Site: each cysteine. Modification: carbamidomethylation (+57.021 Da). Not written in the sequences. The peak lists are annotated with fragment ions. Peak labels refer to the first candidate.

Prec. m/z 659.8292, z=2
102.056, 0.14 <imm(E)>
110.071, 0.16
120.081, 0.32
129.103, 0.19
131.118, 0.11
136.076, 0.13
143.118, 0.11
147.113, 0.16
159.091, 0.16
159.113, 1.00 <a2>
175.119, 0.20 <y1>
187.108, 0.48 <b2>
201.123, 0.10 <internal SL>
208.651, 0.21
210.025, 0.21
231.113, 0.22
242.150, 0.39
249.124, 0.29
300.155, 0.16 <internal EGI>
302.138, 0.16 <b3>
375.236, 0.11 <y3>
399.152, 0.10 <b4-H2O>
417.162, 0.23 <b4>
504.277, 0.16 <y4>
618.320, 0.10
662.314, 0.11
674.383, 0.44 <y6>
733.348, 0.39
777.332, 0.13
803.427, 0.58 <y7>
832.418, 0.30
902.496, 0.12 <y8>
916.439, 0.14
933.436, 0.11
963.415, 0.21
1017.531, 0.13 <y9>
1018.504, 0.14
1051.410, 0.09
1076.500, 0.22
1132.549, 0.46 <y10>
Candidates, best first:
  SVDDVEGIESLR (0.99)
Modified residues: none
Formula: C54H91N15O23
Mass error: +2.0 ppm
Explained intensity: 50%
Bonds covered: 8 of 11
Observed mass: 1317.644 Da
Residues the ladder does not order: S1-V2, G7-I8, S10-L11

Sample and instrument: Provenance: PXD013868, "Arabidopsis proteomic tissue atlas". This one is from Arabidopsis thaliana. Conditions of this sample: strain: Columbia-0; genotype: wild type. Digestion: trypsin. Spectra were recorded on Q Exactive HF using HCD fragmentation.